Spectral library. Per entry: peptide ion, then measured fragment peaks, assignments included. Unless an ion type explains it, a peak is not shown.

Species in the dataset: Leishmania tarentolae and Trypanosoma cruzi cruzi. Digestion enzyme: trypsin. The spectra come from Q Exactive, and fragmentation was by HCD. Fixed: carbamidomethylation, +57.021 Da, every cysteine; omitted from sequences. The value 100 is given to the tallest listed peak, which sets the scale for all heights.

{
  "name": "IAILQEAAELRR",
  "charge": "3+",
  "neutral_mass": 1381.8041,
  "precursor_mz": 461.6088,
  "peaks": [[972.53, 3, "y8"], [955.50, 8, "y8-NH3"], [844.46, 8, "y7"], [827.44, 13, "y7-NH3"], [715.42, 9, "y6"], [698.39, 8, "y6-NH3"], [644.39, 4, "y5"], [635.37, 81, "y11^2"], [627.36, 8, "y5-NH3"], [599.85, 86, "y10^2"], [591.34, 2, "y10-NH3^2"], [556.32, 6, "y4-NH3"], [543.31, 80, "y9^2"], [534.80, 3, "y9-NH3^2"], [486.77, 36, "y8^2"], [478.25, 13, "y8-NH3^2"], [477.76, 6, "y8-H2O^2"], [444.30, 8, "y3"], [427.28, 4, "y3-NH3"], [422.74, 6, "y7^2"], [371.19, 5, "internal LQE"], [358.21, 15, "y6^2"], [355.24, 3, "internal ILQ"], [314.20, 3, "y2-NH3"], [298.21, 15, "b3"], [258.11, 6, "internal QE"], [242.15, 13, "internal LQ"], [227.18, 11, "internal IL"], [199.18, 24, "internal IL-CO"], [185.13, 91, "b2"], [175.12, 39, "y1"], [157.13, 100, "a2"], [112.09, 8, "imm R-NH3"], [101.07, 7, "imm Q"]]
}
How sure: 99%

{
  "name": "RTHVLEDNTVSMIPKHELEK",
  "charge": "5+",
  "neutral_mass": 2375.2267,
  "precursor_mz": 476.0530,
  "peaks": [[965.47, 10, "b8"], [880.49, 100, "y7"], [862.48, 8, "y7-H2O"], [851.44, 28, "b7"], [736.42, 10, "b6"], [655.34, 29, "y5"], [607.37, 18, "b5"], [606.33, 9, "y10^2"], [533.77, 11, "b9^2"], [518.28, 9, "y4"], [494.28, 42, "b4"], [483.25, 14, "b8^2"], [466.29, 17, "a4"], [440.75, 22, "y7^2"], [426.22, 10, "b7^2"], [395.22, 48, "b3"], [332.17, 8, "internal SMI"], [276.16, 10, "y2"], [267.11, 8, "internal HE"], [258.15, 8, "y2-H2O"], [243.13, 9, "internal LE"], [226.16, 18, "internal PK"], [219.08, 89, "internal SM"], [191.09, 60, "internal SM-CO"]]
}
How sure: 99%